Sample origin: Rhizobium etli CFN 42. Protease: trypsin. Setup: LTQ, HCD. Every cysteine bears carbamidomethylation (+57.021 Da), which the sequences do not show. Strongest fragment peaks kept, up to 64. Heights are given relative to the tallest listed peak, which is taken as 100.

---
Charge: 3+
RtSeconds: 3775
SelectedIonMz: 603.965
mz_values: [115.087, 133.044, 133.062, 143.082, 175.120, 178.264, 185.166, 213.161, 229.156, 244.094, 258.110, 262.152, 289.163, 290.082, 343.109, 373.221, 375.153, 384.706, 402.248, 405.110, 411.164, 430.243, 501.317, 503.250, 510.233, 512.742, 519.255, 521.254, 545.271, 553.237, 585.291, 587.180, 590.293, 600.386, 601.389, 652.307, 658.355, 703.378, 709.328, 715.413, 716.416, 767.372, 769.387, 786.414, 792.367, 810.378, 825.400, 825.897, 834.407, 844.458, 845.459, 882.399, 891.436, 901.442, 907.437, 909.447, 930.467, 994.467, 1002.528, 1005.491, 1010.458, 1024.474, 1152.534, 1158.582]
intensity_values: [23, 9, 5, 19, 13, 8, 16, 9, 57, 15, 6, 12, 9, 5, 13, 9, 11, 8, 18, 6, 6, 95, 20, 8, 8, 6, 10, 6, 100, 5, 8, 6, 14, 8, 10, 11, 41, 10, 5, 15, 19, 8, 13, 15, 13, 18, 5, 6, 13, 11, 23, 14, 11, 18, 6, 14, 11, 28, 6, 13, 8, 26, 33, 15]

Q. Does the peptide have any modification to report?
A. No reportable modification.

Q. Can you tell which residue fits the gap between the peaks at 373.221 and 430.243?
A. Taking the difference yields 57.022, in agreement with glycine (G), residue mass 57.021.

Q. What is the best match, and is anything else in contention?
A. AADGTHVGTVDQLDGPTR, 0.99

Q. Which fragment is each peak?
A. 115.087 = a2 | 143.082 = b2 | 175.120 = y1 | 244.094 = int. DQ | 258.110 = b3 | 373.221 = y3 | 384.706 = y7-H2O²⁺ | 411.164 = int. DGTH | 430.243 = y4 | 512.742 = b11²⁺ | 545.271 = y5 | 553.237 = b6 | 652.307 = b7 | 658.355 = y6 | 709.328 = b8 | 769.387 = y7-NH3 | 786.414 = y7 | 792.367 = b9-H2O | 810.378 = b9 | 825.400 = y16-H2O²⁺ | 825.897 = y16-NH3²⁺ | 834.407 = y16²⁺ | 891.436 = b10-H2O | 901.442 = y8 | 909.447 = b10 | 1024.474 = b11 | 1152.534 = b12 | 1158.582 = y11
Probably mixed in: VLSGM(ox)LAAADSR (2+, m/z 603.81): 213.161 = b2 | 262.152 = y2 | 519.255 = y5 | 590.293 = y6 | 703.378 = y7 | 907.437 = y9 | 994.467 = y10